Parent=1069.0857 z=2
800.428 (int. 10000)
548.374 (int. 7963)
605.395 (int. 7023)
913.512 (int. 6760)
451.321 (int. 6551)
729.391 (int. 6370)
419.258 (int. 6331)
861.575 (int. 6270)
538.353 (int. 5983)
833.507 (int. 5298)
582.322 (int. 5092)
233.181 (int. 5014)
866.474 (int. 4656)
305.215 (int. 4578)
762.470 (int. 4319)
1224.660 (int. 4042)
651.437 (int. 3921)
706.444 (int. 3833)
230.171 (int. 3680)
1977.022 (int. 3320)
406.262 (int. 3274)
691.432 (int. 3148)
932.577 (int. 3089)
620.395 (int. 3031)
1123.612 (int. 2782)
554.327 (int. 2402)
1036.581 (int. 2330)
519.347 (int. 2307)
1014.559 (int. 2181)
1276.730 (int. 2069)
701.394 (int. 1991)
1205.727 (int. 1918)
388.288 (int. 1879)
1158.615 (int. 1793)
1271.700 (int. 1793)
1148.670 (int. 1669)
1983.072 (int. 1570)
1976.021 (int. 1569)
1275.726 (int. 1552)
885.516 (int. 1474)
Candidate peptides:
  [TMTpro]-NYFAITSGIC[Carbamidomethyl]TGPK[TMTpro]: 0.99
Modifications: a TMTpro tag on the N-terminus, carbamidomethylation on C10 and a TMTpro tag on K14; Formula: C84[13C]14H155N19[15N]4O27S; Bonds covered: 13 of 13; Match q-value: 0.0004; Protein match: Fidgetin-like protein 1 (FIGNL1, Q6PIW4); Location: 17-30; Protein's organism: Homo sapiens; Neutral mass: 2136.157 Da
Peaks accounted for: {"y(1)": 451.32, "y(2)": 548.37, "y(3)": 605.40, "y(4)": 706.44, "y(5)": 866.47, "y(7)": 1036.58, "y(8)": 1123.61, "y(9)": 1224.66, "b(1)": 419.26, "b(2)": 582.32, "b(3)": 729.39, "b(4)": 800.43, "b(5)": 913.51, "b(6)": 1014.56, "b(8)": 1158.62, "b(9)": 1271.70, "a(2)": 554.33, "a(3)": 701.39, "a(5)": 885.52, "intact tag": 305.22}
Likely interfering peptide: [TMTpro]-TLTAAAVSGAQPILSK[TMTpro], 2+, precursor 1068.65. Ions: b(2) 519.35, y(2) 538.35, b(3) 620.40, y(3) 651.44, b(4) 691.43, b(5) 762.47, b(6) 833.51, y(5) 861.58, b(7) 932.58, b(11) 1275.73

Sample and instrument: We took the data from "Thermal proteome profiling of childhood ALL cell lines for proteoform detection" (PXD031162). The biological source of the sample is Homo sapiens. Sample details: material: cells; health: childhood B cell precursor acute lymphoblastic leukemia; extract: soluble protein after heat treatment; fraction: 56. Digestion: trypsin. Instrument: Q Exactive HF; fragmentation: HCD.